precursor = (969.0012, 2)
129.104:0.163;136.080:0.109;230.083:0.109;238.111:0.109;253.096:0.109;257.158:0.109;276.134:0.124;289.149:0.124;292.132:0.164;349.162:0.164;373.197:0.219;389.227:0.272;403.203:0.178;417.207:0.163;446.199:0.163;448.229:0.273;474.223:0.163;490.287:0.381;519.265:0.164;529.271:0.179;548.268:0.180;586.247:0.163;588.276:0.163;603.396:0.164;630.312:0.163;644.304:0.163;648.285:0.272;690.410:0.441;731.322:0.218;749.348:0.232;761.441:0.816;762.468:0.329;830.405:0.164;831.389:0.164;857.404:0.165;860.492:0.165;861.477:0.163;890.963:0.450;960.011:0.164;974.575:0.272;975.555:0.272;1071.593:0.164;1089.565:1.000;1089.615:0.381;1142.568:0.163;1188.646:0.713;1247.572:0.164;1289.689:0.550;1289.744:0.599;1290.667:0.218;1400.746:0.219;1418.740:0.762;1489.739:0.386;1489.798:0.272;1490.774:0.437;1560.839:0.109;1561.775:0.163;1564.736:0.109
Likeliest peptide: GVYGAAETVDNVASLTLEK - 99%
Modified residues: none
Elemental formula: C84H137N21O31
Monoisotopic mass: 1935.9789 Da
Precursor error: +4.6 ppm
Share of listed intensity explained: 46%
From protein: Glycine betaine ABC transporter substrate-binding protein (YA0595_01195, A0AAW4DRK7)
Protein positions: 212-230
Organism: Pseudomonas syringae
Measured neutral mass: 1935.988 Da
Residues whose order the peaks leave open: G1-V2, Y3-G4, D10-N11, S14-L15, T16-K19
Ion assignments: 129.104 [a2], 490.287 [y4], 519.265 [b6], 690.410 [y6], 731.322 [b8-H2O], 749.348 [b8], 761.441 [y7], 830.405 [b9-H2O], 860.492 [y8], 890.963 [y17²⁺], 1089.565 [y10], 1188.646 [y11], 1247.572 [b13], 1289.689 [y12], 1400.746 [y13-H2O], 1418.740 [y13], 1489.798 [y14], 1560.839 [y15]

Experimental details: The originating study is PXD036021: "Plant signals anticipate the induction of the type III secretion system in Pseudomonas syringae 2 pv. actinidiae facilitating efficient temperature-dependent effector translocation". The sample was sourced from Pseudomonas syringae. Cleavage enzyme: trypsin. Analysis was carried out on TripleTOF 5600.